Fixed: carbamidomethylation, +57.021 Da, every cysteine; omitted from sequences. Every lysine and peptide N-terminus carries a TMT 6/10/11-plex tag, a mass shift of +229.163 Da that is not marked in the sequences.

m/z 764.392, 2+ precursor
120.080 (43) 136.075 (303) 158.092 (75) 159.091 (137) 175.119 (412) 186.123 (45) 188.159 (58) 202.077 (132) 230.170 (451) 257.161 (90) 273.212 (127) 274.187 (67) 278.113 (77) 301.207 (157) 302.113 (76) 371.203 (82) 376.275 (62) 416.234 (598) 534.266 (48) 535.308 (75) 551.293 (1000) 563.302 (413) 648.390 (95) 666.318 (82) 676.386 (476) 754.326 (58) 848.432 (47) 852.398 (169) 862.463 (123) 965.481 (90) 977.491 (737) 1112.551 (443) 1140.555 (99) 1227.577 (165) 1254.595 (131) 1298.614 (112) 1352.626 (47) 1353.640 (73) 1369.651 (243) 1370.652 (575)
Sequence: ADFIWDYNVR
Reliability: secure
Modifications: only the fixed ones
Formula: C69[13C]4H103N16[15N]O19
Monoisotopic mass: 1526.7721 Da
Intensity explained: 82%
Bond coverage: 9 of 9
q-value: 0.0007
Order not fixed by the main ion series: none
Explained peaks: y4 at 551.29 | b6 at 977.49 | b2 at 416.23 | b4 at 676.39 | tag ion at 230.17 | y8 at 1112.55 | b3 at 563.30 | y1 at 175.12 | Y immonium at 136.08 | y6 at 852.40 | y9 at 1227.58 | b1 at 301.21 | W immonium at 159.09 | b8 at 1254.60 | a1 at 273.21 | b5 at 862.46 | b7 at 1140.56 | a4 at 648.39 | y7 at 965.48 | y2-NH3 at 257.16 | y3-NH3 at 371.20 | y5 at 666.32 | int(YN) at 278.11 | int(WD) at 302.11 | a3 at 535.31 | y1-NH3 at 158.09 | y2 at 274.19 | y4-NH3 at 534.27 | F immonium at 120.08

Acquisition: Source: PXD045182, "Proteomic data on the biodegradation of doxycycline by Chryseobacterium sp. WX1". Sample: Chryseobacterium sp. P567. Sample details: strain: WX1; material: cells; time: 24 h; medium: doxycycline degradation medium. Proteins were cut into peptides with trypsin. Recorded with HCD fragmentation (instrument: Orbitrap Exploris 480).